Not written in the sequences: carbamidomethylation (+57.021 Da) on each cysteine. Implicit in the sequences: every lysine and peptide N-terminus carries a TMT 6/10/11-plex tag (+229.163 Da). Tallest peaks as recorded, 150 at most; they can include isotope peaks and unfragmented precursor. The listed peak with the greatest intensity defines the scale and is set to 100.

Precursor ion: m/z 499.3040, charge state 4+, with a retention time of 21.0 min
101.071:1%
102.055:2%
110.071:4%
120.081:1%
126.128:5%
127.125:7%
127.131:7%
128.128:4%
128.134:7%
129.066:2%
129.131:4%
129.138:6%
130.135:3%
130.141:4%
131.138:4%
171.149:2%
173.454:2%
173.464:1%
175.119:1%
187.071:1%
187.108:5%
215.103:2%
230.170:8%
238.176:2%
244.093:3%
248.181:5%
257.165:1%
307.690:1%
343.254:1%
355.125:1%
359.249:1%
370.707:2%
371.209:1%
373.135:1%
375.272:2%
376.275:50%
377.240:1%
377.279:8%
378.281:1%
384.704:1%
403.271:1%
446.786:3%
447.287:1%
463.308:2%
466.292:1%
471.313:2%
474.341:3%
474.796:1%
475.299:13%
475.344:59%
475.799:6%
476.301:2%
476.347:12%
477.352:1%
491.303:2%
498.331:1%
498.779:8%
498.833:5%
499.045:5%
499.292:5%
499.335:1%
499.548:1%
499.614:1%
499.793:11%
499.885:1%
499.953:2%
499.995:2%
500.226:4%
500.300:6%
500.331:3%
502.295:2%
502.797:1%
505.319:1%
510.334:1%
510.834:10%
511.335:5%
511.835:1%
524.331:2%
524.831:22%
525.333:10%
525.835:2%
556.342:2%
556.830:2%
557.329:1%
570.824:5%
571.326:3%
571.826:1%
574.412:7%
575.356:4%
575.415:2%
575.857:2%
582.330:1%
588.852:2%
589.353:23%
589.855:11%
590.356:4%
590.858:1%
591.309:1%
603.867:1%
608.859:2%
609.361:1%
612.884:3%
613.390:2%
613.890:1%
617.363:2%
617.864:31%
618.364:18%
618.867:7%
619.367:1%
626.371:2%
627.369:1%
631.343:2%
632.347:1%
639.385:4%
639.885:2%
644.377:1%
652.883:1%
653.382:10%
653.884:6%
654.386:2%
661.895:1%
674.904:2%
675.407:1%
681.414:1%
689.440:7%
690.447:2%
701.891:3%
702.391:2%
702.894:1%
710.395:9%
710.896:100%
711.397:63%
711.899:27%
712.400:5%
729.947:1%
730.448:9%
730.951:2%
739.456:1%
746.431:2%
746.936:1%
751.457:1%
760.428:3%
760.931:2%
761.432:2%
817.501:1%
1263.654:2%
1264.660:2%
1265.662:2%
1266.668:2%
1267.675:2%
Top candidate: FKASGVEGADVVK [very high]
Modifications: only the fixed ones
Molecular formula: C82[13C]12H155N18[15N]3O25
Calculated mass: 1993.1817 Da
Intensity explained: 76%
Cleavages seen: 11 of 12
Source protein: Hexokinase-1 (HK1, P19367)
Location: 175-187
Taxon: Homo sapiens
Measured neutral mass: 1993.187 Da
Labelled peaks: int(GA-CO) at 101.071; immonium E at 102.055; immonium F at 120.081; reporter ion at 126.128; reporter ion at 127.125; reporter ion at 127.131; reporter ion at 128.128; reporter ion at 128.134; int(GA) at 129.066; reporter ion at 129.131; reporter ion at 129.138; reporter ion at 130.135; reporter ion at 130.141; reporter ion at 131.138; int(EG) at 187.071; int(DV-CO) at 187.108; int(DV) at 215.103; tag ion at 230.170; y(2)++ at 238.176; int(GAD) at 244.093; y(1)-NH3 at 359.249; int(EGAD) at 373.135; y(1) at 376.275; b(1) at 377.240; y(1) M+1 at 377.279; y(1) M+2 at 378.281; b(3)++ at 403.271; b(4)++ at 446.786; b(4)++ M+1 at 447.287; b(5)-H2O++ at 466.292; b(5)++ at 475.299; y(2) at 475.344; b(5)++ M+1 at 475.799; b(5)++ M+2 at 476.301; y(2) M+1 at 476.347; y(2) M+2 at 477.352; b(6)++ at 524.831; b(6)++ M+1 at 525.333; b(6)++ M+2 at 525.835; y(3) at 574.412; y(3) M+1 at 575.415; b(7)++ at 589.353; b(7)++ M+1 at 589.855; b(7)++ M+2 at 590.356; b(7)++ M+3 at 590.858; b(8)-H2O++ at 608.859; b(8)-H2O++ M+1 at 609.361; b(8)++ at 617.864; b(8)++ M+1 at 618.364; b(8)++ M+2 at 618.867; b(8)++ M+3 at 619.367; b(9)-H2O++ at 644.377; b(9)++ at 653.382; b(9)++ M+1 at 653.884; b(9)++ M+2 at 654.386; y(4) at 689.440; y(4) M+1 at 690.447; b(10)-H2O++ at 701.891; b(10)-H2O++ M+1 at 702.391; b(10)-H2O++ M+2 at 702.894; b(10)++ at 710.896; b(10)++ M+1 at 711.397; b(10)++ M+2 at 711.899; b(10)++ M+3 at 712.400; b(11)++ at 760.428; b(11)++ M+1 at 760.931; b(11)++ M+2 at 761.432; y(6) at 817.501

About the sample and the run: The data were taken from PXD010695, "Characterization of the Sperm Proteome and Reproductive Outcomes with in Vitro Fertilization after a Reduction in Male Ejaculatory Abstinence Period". Sampled organism(s): Homo sapiens. Experimental condition: material: sperm from semen; clinical group: normal. Proteolytic enzyme: trypsin. Instrument and fragmentation method: Orbitrap Fusion, HCD.